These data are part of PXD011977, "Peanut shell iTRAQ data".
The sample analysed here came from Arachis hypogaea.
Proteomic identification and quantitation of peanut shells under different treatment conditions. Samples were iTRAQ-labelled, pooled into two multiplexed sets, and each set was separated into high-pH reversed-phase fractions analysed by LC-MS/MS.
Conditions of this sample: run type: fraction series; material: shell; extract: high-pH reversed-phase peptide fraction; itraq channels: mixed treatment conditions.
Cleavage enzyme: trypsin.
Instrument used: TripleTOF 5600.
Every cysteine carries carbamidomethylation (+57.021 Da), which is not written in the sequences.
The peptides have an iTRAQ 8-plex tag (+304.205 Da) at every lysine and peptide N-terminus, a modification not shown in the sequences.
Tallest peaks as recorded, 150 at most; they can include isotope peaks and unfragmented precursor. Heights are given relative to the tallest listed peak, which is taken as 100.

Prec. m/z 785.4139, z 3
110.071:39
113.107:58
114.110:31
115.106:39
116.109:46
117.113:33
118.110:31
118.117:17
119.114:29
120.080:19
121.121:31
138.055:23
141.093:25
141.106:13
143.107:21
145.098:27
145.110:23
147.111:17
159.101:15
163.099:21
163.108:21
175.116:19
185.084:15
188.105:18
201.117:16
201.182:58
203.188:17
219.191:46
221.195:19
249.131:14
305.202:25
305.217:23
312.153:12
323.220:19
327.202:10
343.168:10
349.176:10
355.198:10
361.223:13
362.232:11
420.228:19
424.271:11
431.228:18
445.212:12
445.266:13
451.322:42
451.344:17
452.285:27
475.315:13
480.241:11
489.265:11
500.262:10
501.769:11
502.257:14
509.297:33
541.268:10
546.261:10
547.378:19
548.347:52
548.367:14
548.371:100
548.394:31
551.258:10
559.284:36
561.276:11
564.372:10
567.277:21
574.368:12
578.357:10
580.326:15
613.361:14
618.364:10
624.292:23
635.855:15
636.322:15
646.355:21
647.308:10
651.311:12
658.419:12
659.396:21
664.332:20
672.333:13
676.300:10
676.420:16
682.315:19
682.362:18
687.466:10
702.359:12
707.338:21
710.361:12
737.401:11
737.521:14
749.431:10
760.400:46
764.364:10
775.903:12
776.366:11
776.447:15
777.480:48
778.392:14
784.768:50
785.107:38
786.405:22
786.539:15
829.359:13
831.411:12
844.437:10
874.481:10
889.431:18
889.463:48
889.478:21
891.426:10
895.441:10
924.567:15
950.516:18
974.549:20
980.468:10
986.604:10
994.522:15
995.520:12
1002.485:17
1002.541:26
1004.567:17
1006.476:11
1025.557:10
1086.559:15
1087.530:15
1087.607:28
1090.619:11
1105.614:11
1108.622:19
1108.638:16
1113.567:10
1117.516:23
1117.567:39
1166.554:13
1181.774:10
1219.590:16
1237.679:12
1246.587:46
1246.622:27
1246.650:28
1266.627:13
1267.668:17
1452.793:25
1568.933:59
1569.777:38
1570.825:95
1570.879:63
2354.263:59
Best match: FGHNEIDEPSFTQPK (prob. 0.99)
Modified residues: only the fixed ones | Monoisotopic mass: 2353.2164 Da | Measured neutral mass: 2353.220 Da
Peaks accounted for:
immonium H 110.07
reporter 113.11
reporter 114.11
reporter 115.11
reporter 116.11
reporter 117.11
reporter 118.11
reporter 118.12
reporter 119.11
reporter 121.12
y1 451.32
b1 452.29
b6^2+ 501.77
b2 509.30
y2 548.37
b7^2+ 559.28
a3 618.36
b3 646.36
y3-18 658.42
y3-17 659.40
b9^2+ 672.33
y3 676.42
b10-17^2+ 707.34
b4 760.40
y4 777.48
b5 889.46
b13-17^2+ 895.44
y5 924.57
b6 1002.54
y7-18 1090.62
y7 1108.64
b7 1117.57
y8 1237.68
b8 1246.59